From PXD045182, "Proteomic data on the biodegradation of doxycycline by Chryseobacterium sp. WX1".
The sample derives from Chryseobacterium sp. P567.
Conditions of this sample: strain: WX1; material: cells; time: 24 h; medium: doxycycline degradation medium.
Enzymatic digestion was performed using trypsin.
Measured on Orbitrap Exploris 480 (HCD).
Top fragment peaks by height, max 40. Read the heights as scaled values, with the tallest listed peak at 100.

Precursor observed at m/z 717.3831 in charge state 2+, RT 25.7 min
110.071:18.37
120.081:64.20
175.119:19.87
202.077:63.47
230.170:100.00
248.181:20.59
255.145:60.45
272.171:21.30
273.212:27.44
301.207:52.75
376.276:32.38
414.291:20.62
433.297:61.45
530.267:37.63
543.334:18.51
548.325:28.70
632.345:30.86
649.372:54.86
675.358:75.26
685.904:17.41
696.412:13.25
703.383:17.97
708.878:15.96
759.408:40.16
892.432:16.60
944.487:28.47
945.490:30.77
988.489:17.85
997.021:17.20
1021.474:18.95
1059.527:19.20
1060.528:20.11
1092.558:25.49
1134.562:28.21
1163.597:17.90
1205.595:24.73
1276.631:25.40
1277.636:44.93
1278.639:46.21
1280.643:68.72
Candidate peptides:
* [TMT6plex]-AIETDAGGFAPR [99%]
Modifications: a TMT 6/10/11-plex tag on the N-terminus; Molecular formula: C60[13C]4H101N16[15N]O20; Mass error: +0.2 ppm; Matched intensity: 44%; Cleavages seen: 7 of 11; Measured neutral mass: 1432.752 Da
Labelled peaks:
110.071:18.37 ?
120.081:64.20 immonium F
175.119:19.87 y1
202.077:63.47 ?
230.170:100.00 intact tag
248.181:20.59 ?
255.145:60.45 y2-NH3
272.171:21.30 y2
273.212:27.44 a1
301.207:52.75 b1
376.276:32.38 ?
414.291:20.62 b2
433.297:61.45 ?
530.267:37.63 y5-NH3
543.334:18.51 b3
548.325:28.70 ?
632.345:30.86 ?
649.372:54.86 ?
675.358:75.26 y7
685.904:17.41 ?
696.412:13.25 ?
703.383:17.97 ?
708.878:15.96 ?
759.408:40.16 b5
892.432:16.60 ?
944.487:28.47 b8
945.490:30.77 b8+i
988.489:17.85 ?
997.021:17.20 ?
1021.474:18.95 ?
1059.527:19.20 ?
1060.528:20.11 ?
1092.558:25.49 ?
1134.562:28.21 ?
1163.597:17.90 ?
1205.595:24.73 ?
1276.631:25.40 ?
1277.636:44.93 ?
1278.639:46.21 ?
1280.643:68.72 ?